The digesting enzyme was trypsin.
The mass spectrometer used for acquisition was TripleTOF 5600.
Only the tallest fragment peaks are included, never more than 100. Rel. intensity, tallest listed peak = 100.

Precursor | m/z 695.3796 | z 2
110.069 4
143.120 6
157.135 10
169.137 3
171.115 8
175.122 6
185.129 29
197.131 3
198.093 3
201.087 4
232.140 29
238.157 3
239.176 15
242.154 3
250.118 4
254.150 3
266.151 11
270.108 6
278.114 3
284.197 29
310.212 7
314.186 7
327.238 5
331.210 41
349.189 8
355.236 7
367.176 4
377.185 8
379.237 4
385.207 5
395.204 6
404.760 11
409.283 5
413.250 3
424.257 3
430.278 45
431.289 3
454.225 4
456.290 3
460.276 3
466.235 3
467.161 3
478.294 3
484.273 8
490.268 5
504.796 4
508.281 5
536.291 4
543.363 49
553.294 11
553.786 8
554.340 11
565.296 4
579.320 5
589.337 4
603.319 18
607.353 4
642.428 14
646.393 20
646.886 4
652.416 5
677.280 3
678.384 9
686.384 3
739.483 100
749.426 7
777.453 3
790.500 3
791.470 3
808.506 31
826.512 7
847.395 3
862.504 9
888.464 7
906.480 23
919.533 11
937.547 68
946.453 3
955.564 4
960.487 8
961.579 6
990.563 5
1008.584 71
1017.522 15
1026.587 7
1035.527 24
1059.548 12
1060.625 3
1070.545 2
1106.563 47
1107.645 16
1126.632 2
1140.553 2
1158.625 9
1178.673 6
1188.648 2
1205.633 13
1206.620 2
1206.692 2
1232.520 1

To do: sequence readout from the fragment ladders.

The uncharged mass of the precursor at m/z 695.3796 (2+) is 1388.745 Da.

y ladder as read from the C-terminus, with water plus a proton (19.018) as the base:
y1 175.122: +156.104 = R
y2 232.140: +57.018 = G
y3 331.210: +99.070 = V
y4 430.278: +99.068 = V
y5 543.363: +113.085 = L/I
y6 642.428: +99.065 = V
y7 739.483: +97.055 = P
y8 906.480: +166.997 = S(+79.97)
y9 1035.527: +129.047 = E
y10 1106.563: +71.036 = A
y11 1205.633: +99.070 = V
Remainder from the last y ion to MH+: 184.12 = a gap that could be A + L/I

In the b series, reading runs from the N-terminus and begins at a proton (1.007):
b2 185.129: +184.122 = a gap that could be A + L/I
b3 284.197: +99.068 = V
b4 355.236: +71.039 = A
b5 484.273: +129.037 = E
b 847.395: +363.122 = a gap (residues unknown)
b 960.487: +113.092 = L/I
b 1059.548: +99.061 = V
b 1158.625: +99.077 = V
Step from the final b ion to the whole peptide (MH+ - H2O): 213.12 = a gap that could be G + R, or N + V

Combined: [184.122]VAES[+79.9663]PVLVVGR. These steps give only the mass of each gap. L = Leu or Ile.

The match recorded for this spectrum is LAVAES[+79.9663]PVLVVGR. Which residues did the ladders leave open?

184.122: LA, 184.121 by calculation
Total: 1388.743 Da calculated, 1388.745 Da from the precursor.

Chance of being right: 99%
Assigned peaks:
  739.483 y7+
  1008.584 y10-H3PO4+
  937.547 y9-H3PO4+
  543.363 y5+
  1106.563 y10+
  430.278 y4+
  331.210 y3+
  808.506 y8-H3PO4+
  232.140 y2+
  284.197 b3+
  185.129 b2+
  1035.527 y9+
  906.480 y8+
  646.393 parent-H3PO4++
  603.319 y11++
  1107.645 y11-H3PO4+
  1017.522 y9-H2O+
  642.428 y6+
  1205.633 y11+
  1059.548 b10+
  553.294 b6-H3PO4+
  554.340 y11-H3PO4++
  404.760 y8-H3PO4++
  157.135 a2+
  1158.625 b11+
  862.504 b9-H3PO4+
  553.786 y10++
  484.273 b5+
  960.487 b9+
  171.115 internal-AV
  749.426 b8-H3PO4+
  355.236 b4+
  888.464 y8-H2O+
  310.212 internal-PVL
  314.186 y3-NH3+
  961.579 b10-H3PO4+
  175.122 y1+
  1178.673 y12-H3PO4+
  409.283 internal-PVLV
  327.238 a4+
  201.087 internal-AE
  504.796 y10-H3PO4++
  1060.625 b11-H3PO4+
  413.250 y4-NH3+
  847.395 b8+
  686.384 parent-H2O++